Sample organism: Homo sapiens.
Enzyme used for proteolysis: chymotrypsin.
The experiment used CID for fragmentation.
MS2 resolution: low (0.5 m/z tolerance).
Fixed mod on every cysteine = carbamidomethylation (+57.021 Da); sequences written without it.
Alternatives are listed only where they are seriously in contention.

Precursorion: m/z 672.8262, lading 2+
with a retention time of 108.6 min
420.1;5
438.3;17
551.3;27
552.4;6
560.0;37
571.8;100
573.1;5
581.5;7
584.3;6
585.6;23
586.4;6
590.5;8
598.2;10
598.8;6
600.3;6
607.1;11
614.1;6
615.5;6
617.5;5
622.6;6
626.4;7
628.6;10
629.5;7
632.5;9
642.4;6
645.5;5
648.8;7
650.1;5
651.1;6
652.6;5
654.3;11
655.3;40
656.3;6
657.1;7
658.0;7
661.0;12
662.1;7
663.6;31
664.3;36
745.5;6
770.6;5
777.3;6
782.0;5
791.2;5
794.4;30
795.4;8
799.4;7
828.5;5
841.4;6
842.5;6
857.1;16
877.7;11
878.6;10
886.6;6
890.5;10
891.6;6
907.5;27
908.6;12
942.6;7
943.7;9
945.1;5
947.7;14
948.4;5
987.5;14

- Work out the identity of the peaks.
  * 438.3 = y4
* 551.3 = y5
* 663.6 = prec-H2O²⁺
* 794.4 = b7
* 795.4 = b7 iso1
* 890.5 = y8
* 891.6 = y8 iso1
* 907.5 = b8
* 908.6 = b8 iso1
* 987.5 = y9

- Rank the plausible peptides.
  DNQPPEILNTGF
Estimated confidence: confident